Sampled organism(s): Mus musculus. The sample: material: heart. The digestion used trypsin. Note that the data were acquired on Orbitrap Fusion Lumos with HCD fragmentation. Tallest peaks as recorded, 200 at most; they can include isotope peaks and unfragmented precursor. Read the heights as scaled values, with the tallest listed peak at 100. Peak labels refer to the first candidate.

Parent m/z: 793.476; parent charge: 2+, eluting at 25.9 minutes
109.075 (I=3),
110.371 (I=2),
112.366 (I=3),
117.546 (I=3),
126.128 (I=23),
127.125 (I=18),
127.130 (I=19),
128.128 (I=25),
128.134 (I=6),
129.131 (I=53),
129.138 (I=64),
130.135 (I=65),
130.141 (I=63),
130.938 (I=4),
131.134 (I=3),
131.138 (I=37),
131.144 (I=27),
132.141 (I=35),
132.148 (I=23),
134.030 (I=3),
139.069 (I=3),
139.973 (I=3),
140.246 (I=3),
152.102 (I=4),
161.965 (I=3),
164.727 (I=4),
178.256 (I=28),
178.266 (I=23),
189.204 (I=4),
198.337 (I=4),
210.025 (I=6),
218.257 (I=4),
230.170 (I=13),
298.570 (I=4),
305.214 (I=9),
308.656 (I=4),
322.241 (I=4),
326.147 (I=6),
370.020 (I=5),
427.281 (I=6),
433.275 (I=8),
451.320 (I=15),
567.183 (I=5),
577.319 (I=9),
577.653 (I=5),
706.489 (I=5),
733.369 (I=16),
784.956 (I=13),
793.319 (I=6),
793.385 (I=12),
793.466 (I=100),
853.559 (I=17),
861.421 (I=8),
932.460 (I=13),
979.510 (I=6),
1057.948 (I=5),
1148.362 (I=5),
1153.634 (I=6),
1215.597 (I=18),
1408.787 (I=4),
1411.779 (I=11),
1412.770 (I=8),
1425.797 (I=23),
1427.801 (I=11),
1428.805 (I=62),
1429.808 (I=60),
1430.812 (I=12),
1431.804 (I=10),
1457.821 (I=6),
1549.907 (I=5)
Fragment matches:
793.47	precursor++
130.14	reporter ion
129.14	reporter ion
130.14	reporter ion
129.13	reporter ion
131.14	reporter ion
132.14	reporter ion
131.14	reporter ion
128.13	reporter ion
132.15	reporter ion
126.13	reporter ion
127.13	reporter ion
127.13	reporter ion
853.56	y(4)+
733.37	b(4)+
451.32	y(1)+
784.96	precursor-NH3++
305.21	cleaved tag
433.28	b(1)+
128.13	reporter ion
979.51	b(6)+
427.28	y(4)++
706.49	y(3)+
131.13	reporter ion
Best candidate: [TMTpro]-QQGDFVRK[TMTpro], probability 90%
PTMs: a TMTpro tag on the N-terminus and a TMTpro tag on K8
Intensity explained: 60%
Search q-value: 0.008
Precursor neutral mass: 1584.937 Da